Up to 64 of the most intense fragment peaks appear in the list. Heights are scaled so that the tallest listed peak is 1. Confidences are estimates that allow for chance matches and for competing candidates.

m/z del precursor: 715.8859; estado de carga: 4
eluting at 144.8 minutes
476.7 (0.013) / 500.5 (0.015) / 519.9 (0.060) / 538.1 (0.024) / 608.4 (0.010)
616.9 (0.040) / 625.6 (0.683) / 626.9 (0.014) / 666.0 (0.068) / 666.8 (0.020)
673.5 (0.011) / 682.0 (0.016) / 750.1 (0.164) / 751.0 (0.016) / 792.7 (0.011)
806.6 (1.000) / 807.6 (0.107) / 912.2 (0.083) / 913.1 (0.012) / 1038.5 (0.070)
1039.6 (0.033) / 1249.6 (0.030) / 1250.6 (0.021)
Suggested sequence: [TMT6plex]-FRENVQDVLPALPNPDDYFLLR
Reliability: 60%
Precursor neutral mass: 2859.514 Da
Ion assignments:
476.7 (0.013) <unassigned> / 500.5 (0.015) <unassigned> / 519.9 (0.060) <y8^2+> / 538.1 (0.024) <unassigned> / 608.4 (0.010) <unassigned>
616.9 (0.040) <unassigned> / 625.6 (0.683) <y10^2+> / 626.9 (0.014) <unassigned> / 666.0 (0.068) <b9^2+> / 666.8 (0.020) <unassigned>
673.5 (0.011) <unassigned> / 682.0 (0.016) <unassigned> / 750.1 (0.164) <b11^2+> / 751.0 (0.016) <unassigned> / 792.7 (0.011) <unassigned>
806.6 (1.000) <b12^2+> / 807.6 (0.107) <unassigned> / 912.2 (0.083) <b14^2+> / 913.1 (0.012) <unassigned> / 1038.5 (0.070) <y8>
1039.6 (0.033) <y8 isotope> / 1249.6 (0.030) <y10> / 1250.6 (0.021) <y10 isotope>

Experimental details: Sample origin: Homo sapiens. Recorded for this sample: fraction: 17. Digest: trypsin. The mass spectrometer used was Orbitrap Fusion Lumos, with CID as the fragmentation method. Fragments were measured at unit resolution, so match them within 0.5 m/z.